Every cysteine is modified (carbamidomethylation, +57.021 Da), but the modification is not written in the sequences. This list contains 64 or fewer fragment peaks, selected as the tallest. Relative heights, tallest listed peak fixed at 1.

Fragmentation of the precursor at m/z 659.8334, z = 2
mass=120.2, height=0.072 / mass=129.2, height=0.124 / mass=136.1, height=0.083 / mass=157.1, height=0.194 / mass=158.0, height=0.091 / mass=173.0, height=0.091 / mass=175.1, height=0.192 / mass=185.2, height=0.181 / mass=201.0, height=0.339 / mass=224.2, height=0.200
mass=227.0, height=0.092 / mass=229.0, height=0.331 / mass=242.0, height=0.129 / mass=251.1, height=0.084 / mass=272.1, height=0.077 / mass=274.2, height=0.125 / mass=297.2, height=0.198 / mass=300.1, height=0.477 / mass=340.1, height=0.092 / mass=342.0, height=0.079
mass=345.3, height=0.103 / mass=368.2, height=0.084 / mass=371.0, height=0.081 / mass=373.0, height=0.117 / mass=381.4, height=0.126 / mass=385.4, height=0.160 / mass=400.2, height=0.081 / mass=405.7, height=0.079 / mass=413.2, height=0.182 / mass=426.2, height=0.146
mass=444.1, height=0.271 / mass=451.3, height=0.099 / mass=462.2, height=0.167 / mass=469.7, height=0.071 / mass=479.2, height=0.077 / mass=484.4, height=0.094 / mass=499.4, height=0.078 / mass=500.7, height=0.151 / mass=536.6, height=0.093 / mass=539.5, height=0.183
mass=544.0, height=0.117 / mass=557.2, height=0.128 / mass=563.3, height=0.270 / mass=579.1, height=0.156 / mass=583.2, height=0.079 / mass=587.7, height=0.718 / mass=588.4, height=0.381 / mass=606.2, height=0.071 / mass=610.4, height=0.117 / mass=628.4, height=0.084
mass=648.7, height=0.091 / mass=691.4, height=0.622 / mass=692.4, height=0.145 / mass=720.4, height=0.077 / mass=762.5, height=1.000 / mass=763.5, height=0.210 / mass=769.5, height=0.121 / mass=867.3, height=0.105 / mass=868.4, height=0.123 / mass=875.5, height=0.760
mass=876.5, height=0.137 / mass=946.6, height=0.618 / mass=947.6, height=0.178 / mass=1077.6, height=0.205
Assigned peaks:
175.1: y_1+
274.2: y_2+
462.2: y_4+
563.3: y_5+
691.4: y_6+
762.5: y_7+
875.5: y_8+
946.6: y_9+
1077.6: y_10+
539.5: y_10++
587.7: y_11++
242.0: b_3+
444.1: b_5+
557.2: b_6+
628.4: b_7+
157.1: y_1-H2O+
224.2: b_3-H2O+
426.2: b_5-H2O+
610.4: b_7-H2O+
345.3: a_4+
692.4: y_6+ M+1
763.5: y_7+ M+1
876.5: y_8+ M+1
947.6: y_9+ M+1
Leading candidate: GSPMALAQTGMVR
Match confidence: 0.99
Chemical formula: C54H95N17O17S2
Calculated monoisotopic mass: 1317.6533 Da
Matched intensity: 57%
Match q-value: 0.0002
Protein: Porphobilinogen deaminase (hemC, A0AAX3WET6)
Measured neutral mass: 1317.652 Da

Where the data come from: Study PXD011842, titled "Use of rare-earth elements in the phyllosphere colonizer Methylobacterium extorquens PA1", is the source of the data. Species: Methylorubrum extorquens PA1. The sample: strain: PA1; material: bacterial cells. Enzyme used for proteolysis: trypsin. The fragmentation method was HCD, and the measurements were made on Orbitrap Fusion. Fragment masses are of low resolution, good to about 0.5 m/z.